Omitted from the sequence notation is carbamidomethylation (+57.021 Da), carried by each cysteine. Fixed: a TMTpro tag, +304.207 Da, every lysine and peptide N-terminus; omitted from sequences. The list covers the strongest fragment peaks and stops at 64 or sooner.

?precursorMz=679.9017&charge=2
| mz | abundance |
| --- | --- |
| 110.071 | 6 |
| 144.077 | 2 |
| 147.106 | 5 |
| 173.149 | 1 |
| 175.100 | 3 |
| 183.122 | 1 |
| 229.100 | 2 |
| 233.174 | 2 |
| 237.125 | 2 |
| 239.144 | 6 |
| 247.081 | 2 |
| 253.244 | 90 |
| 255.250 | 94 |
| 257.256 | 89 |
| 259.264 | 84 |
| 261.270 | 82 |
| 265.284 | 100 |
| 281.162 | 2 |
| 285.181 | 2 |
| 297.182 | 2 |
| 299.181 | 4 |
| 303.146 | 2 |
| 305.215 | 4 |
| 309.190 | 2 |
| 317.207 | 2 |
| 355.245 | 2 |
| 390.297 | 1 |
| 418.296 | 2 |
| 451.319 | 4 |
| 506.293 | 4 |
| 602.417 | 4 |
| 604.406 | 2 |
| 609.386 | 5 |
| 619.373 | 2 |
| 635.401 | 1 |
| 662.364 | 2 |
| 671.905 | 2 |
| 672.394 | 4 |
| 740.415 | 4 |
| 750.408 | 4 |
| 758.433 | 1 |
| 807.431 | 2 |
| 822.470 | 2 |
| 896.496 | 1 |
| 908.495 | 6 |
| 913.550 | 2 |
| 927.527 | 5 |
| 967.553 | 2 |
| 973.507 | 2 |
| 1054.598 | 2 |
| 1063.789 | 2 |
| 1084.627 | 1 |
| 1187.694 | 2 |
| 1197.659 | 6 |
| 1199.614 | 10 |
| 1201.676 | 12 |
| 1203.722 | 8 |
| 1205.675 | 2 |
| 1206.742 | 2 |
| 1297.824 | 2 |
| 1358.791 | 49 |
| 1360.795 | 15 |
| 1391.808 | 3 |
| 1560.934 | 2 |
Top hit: SNLMGTK (0.90)
Modifications: only the fixed ones; Calculated monoisotopic mass: 1357.7885 Da; Error: +0.3 ppm; Matched intensity: 11%; Backbone bonds with an ion: 6 of 6; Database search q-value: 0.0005; Precursor neutral mass: 1357.789 Da; Stretches of unproven order: none
Identified fragments: tag ion (305.215); y1 (451.319); b2 (506.293); y3 (609.386); b3 (619.373); y4 (740.415); b4 (750.408); b5 (807.431); b6 (908.495); y6 (967.553); prec (1358.791)

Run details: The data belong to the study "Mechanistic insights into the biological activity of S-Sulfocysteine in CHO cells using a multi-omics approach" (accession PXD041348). This one is from Cricetulus griseus. Experimental condition: run type: fraction series; strain: CHO-K1 GS; material: cells; extract: tryptic peptides, high pH reversed-phase fraction; fraction: fraction 4. The proteins had been digested by trypsin. These spectra were measured on timsTOF Pro.